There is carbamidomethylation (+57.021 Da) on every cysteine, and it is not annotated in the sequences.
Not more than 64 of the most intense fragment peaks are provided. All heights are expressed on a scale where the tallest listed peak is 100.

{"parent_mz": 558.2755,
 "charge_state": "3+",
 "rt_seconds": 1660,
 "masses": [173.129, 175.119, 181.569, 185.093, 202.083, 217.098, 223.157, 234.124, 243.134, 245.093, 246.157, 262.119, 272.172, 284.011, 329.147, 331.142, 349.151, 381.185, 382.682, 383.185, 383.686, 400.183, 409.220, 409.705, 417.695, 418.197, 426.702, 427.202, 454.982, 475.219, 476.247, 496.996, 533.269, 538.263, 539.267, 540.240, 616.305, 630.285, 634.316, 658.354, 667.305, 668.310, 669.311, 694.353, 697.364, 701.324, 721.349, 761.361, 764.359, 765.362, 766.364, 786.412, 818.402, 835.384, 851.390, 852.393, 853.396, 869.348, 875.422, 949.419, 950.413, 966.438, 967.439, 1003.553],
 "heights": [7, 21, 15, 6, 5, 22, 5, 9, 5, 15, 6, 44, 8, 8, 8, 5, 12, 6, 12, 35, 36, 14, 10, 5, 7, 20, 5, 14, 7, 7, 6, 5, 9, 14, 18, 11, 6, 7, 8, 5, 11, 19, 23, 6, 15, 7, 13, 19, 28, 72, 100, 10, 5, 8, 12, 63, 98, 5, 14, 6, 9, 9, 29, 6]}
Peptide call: IETEEPVGPSTGAETR
How sure: fairly high, 90%
Alternatives: nothing close
PTMs: none | Backbone bonds with an ion: 8 of 15 | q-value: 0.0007
Fragment annotation: 175.119 = y1, 243.134 = b2, 409.705 = y8++, 476.247 = y4, 533.269 = y5, 616.305 = y6-H2O, 634.316 = y6, 721.349 = y7, 818.402 = y8, 875.422 = y9

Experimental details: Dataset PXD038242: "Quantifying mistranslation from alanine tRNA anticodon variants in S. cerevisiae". Derived from Saccharomyces cerevisiae. Conditions of this sample: material: cells; medium: medium lacking leucine and uracil. For digestion, trypsin was used. Mass spectrometer: Orbitrap Eclipse. Fragmentation method: HCD.